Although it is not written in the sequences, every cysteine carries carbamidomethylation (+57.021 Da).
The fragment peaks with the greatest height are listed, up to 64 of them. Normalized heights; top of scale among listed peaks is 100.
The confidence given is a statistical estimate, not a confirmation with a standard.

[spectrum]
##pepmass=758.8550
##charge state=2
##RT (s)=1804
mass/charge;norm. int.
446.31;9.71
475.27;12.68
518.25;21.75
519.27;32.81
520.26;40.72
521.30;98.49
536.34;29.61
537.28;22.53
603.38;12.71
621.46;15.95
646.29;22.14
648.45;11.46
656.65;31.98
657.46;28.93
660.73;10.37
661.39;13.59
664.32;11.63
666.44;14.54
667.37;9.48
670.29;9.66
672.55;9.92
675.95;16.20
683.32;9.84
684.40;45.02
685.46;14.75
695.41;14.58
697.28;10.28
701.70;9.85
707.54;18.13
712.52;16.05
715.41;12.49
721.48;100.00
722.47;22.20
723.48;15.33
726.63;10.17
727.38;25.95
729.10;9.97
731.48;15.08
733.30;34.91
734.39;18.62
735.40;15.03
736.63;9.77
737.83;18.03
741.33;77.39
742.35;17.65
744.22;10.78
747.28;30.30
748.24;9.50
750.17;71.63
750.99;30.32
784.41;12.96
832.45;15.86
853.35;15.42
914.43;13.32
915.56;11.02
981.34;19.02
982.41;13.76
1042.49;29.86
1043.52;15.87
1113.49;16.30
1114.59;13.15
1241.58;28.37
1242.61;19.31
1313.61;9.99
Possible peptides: {"SFMAVKSYQAQAEG": 0.90}
Theoretical neutral mass: 1515.7028 Da | Intensity explained: 38% | Backbone bonds with an ion: 8 of 13 | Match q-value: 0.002 | Peptide ends: one end was not made by the enzyme | Stretches of unproven order: F2-V5, S7-Y8, A12-E13
Matched peaks: {"721.48": "b13²⁺", "750.17": "precursor-H2O²⁺", "733.30": "b7-H2O", "1042.49": "b9", "536.34": "b5", "1241.58": "b11", "646.29": "b6-H2O", "518.25": "b5-H2O", "1242.61": "b11 13C", "981.34": "y9", "734.39": "b7-H2O 13C", "1113.49": "b10", "1043.52": "b9 13C", "853.35": "y8", "982.41": "y9 13C", "914.43": "b8", "1114.59": "b10 13C", "603.38": "y6", "475.27": "y5", "715.41": "y13²⁺", "664.32": "b6"}

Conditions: Sample details: run type: standard; material: synthetic tryptic peptide pool. How were the spectra acquired? On Orbitrap Fusion ETD, using CID. Fragment tolerance: 0.5 m/z. Sample: chemically synthesised peptides.